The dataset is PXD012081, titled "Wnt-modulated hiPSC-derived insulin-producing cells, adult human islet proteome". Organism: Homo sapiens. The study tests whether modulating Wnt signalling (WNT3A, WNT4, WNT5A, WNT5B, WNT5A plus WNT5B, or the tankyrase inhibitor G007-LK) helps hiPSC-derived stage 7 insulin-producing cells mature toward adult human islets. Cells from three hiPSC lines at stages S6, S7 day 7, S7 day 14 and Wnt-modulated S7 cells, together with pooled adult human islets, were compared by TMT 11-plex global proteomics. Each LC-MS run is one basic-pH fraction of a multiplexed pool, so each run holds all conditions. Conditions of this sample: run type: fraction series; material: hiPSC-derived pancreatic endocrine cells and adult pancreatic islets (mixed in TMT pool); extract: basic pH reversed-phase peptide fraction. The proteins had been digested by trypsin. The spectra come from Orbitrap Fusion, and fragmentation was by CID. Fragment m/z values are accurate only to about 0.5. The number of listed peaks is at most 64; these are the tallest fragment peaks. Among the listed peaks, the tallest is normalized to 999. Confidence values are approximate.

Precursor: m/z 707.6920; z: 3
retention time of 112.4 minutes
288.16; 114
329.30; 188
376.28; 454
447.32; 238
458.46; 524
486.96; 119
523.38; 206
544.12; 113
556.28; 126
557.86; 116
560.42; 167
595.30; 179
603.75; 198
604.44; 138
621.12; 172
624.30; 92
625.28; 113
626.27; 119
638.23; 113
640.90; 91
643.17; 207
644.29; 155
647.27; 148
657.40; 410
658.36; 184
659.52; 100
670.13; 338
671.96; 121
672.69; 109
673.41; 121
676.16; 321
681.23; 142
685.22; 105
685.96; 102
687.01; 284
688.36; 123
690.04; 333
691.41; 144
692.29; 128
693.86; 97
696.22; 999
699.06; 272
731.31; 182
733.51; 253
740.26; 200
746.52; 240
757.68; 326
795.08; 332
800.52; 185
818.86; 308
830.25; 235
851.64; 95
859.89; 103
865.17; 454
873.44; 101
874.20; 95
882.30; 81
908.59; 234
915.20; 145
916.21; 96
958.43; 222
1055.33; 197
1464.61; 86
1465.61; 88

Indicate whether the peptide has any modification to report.
Yes. On the peptide: a TMT 6/10/11-plex tag on the N-terminus.

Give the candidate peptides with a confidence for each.
(+229.16)-YYSPPPTNGPGPNFDLR
Reliability: near certain, 99%
Could also be: none found

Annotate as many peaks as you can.
y8++ 458.46
y16++ 865.17
b15-H2O++ 908.59
b4 740.26
b9++ 603.75
y5-NH3 647.27
y8 915.20
y13++ 691.41
b11++ 681.23
b2 556.28
b11-H2O++ 671.96
y9++ 486.96
y2 288.16
b3-H2O 625.28
y10++ 544.12
b14++ 859.89
y8 iso1 916.21

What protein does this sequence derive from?
Decapping and exoribonuclease protein (DXO, O77932), residues 69 to 85.

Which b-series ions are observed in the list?
b2, b4, b9, b11 and b14.